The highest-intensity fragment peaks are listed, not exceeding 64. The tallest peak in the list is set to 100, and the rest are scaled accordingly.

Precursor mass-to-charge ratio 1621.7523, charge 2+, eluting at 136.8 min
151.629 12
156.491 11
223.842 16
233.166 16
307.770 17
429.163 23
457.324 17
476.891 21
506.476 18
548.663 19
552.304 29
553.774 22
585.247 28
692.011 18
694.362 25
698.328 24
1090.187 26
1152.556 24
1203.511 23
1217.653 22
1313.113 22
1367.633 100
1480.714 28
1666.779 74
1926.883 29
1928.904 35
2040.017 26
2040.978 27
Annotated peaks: 552.304 y4, 1152.556 y10, 1367.633 y13 +GGT, 1480.714 y14 +I, 1666.779 y16 +GE, 1926.883 y18 +M[Oxidation]I, 2040.017 y19 +I, 1203.511 b11, 698.328 b6-18, 233.166 a2, 429.163 DPDT internal
Putative peptide: LFNEDPDTDGVIM[Oxidation]IGEIGGTAEEEAAEYIK
Probability: 0.60
Competing matches: none of these (0.40)
Observed mass: 3241.490 Da

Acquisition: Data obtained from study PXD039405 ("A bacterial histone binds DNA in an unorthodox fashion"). The sample: organism: Bdellovibrio bacteriovorus; material: cells; extract: whole cell extract; method: Q Exactive, HCD, 120 min gradient. Proteins were digested with trypsin. Fragment ions were generated by HCD.